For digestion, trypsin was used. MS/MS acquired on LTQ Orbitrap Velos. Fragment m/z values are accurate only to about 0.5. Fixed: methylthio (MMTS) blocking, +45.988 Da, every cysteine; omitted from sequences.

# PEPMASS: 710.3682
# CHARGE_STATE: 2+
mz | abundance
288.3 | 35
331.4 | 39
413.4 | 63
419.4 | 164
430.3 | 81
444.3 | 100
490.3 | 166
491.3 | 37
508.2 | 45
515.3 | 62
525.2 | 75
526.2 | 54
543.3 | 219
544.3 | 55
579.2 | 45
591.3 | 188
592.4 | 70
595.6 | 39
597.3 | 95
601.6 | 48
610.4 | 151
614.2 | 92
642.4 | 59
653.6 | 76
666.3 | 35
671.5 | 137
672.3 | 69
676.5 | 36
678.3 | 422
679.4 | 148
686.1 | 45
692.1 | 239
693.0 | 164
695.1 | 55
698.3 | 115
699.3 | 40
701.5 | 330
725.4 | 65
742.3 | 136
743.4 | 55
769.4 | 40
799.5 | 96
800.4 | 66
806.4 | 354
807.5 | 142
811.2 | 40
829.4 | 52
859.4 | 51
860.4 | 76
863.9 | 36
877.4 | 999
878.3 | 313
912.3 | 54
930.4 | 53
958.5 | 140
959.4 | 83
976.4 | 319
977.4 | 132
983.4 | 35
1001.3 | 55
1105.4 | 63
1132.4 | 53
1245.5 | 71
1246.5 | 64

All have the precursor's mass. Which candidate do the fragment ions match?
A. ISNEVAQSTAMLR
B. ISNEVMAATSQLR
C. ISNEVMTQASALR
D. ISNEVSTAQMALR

(A)
Tally of matched b and y ions: 20 for A, 10 for B, 10 for C and 12 for D.

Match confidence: 0.99
Identified fragments: 288.3 y2, 430.3 y8-18^2, 444.3 b4, 490.3 y4, 491.3 y4 isotope, 515.3 a5, 525.2 b5-18, 543.3 b5, 544.3 b5 isotope, 591.3 y5, 592.4 y5 isotope, 597.3 b6-17, 610.4 y11^2, 614.2 b6, 678.3 y6, 679.4 y6 isotope, 701.5 prec-18^2, 725.4 b7-17, 742.3 b7, 743.4 b7 isotope, 806.4 y7, 807.5 y7 isotope, 829.4 b8, 859.4 y8-18, 860.4 y8-17, 877.4 y8, 878.3 y8 isotope, 912.3 b9-18, 930.4 b9, 958.5 y9-18, 976.4 y9, 977.4 y9 isotope, 983.4 b10-18, 1132.4 b11, 1245.5 b12, 1246.5 b12 isotope